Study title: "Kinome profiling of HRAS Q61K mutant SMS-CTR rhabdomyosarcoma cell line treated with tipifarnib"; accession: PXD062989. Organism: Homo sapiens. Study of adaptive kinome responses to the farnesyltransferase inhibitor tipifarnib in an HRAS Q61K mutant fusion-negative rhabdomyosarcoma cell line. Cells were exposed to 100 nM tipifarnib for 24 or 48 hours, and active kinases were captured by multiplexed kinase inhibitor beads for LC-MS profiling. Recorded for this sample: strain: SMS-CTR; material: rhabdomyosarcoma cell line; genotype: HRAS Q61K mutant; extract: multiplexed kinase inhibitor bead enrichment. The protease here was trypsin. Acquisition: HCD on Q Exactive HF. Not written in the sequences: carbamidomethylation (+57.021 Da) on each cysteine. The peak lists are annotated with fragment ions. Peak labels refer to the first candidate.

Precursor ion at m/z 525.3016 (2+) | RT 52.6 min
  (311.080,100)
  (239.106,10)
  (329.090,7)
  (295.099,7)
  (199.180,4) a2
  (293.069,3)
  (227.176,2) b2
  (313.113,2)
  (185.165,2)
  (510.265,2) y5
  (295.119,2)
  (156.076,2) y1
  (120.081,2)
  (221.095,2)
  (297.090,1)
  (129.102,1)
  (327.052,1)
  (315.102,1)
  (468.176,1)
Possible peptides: {"LLAELPASVH": "toss-up"}